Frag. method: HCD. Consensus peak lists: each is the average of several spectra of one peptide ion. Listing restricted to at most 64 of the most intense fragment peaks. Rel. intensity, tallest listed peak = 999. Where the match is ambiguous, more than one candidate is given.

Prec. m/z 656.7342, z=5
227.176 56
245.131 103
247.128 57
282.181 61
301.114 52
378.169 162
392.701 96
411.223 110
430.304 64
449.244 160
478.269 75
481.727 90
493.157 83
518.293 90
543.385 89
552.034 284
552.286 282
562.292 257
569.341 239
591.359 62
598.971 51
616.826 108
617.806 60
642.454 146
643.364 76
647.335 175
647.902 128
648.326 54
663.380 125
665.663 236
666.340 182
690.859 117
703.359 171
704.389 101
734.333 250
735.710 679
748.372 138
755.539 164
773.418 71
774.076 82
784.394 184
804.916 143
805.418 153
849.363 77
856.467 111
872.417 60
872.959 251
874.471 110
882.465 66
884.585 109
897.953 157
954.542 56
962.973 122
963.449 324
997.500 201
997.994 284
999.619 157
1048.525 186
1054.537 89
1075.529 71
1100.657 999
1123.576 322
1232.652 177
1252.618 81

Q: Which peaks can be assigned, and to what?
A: y_4 518.29, y_5 +E 647.34, y_6 +H 784.39, y_6++ 392.70, y_7++ +L 449.24, y_9 +PE 1123.58, y_9++ 562.29, y_10 +E 1252.62, y_11++ +K 690.86, y_12++ +D 748.37, y_13++ +L 804.92, y_14++ +W 897.95, y_14+++ 598.97, y_16++ +AE 997.99, y_16+++ 665.66, y_17++ +I 1054.54, y_17+++ 703.36, y_18+++ +P 735.71, b_6 734.33, b_8++ +LD 481.73, b_9 +L 1075.53, y_10-H2O++ 617.81, int. PIA 282.18, int. PIAE 411.22, int. N(deam)DFD 493.16, y_13++ iso1 805.42

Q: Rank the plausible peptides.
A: LKN(deam)DFDLDLPIAEWLDKEPELHEETLR [99%]

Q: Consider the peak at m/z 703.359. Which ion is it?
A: It is y_17+++ at m/z 703.359: the last 17 residues (IAEWLDKEPELHEETLR), charge 3+.

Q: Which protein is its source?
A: Protein translocase subunit SecA (secA, P10408), residues 710 to 736.

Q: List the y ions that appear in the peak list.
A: y4, y5, y6, y7, y9, y10, y11, y12, y13, y14, y16, y17 and y18.

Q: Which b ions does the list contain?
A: b6, b8 and b9.